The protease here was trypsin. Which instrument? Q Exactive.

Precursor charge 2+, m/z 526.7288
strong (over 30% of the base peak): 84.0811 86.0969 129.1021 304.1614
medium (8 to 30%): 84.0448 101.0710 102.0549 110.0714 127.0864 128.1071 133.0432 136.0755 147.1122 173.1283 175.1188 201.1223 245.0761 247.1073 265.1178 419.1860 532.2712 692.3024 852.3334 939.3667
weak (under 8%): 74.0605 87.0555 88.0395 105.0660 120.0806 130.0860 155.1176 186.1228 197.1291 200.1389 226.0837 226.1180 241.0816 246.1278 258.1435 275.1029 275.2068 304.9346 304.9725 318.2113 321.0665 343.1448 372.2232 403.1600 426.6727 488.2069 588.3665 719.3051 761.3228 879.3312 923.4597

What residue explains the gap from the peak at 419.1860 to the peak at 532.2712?
With a residue mass of 113.0841, leucine or isoleucine (L/I) matches the gap of 113.0852.

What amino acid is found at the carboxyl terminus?
Arginine, symbol R.

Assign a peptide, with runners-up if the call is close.
- LSC(cam)C(cam)IDER	99%

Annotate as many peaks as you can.
175.1188 y1, 304.1614 y2, 419.1860 y3, 532.2712 y4, 692.3024 y5, 852.3334 y6, 426.6727 y6²⁺, 939.3667 y7, 201.1223 b2, 343.1448 b3-H2O, 173.1283 a2, 245.0761 DE internal, 321.0665 C(cam)C(cam) internal, 84.0448 imm(E-H2O), 86.0969 imm(L/I), 88.0395 imm(D), 102.0549 imm(E), 133.0432 imm(C(cam))

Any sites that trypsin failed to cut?
No missed sites.

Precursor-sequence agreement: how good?
Against the calculated m/z of 526.7286, the error is +0.4 ppm.

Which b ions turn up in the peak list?
b2.

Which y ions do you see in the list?
y1, y2, y3, y4, y5, y6 and y7.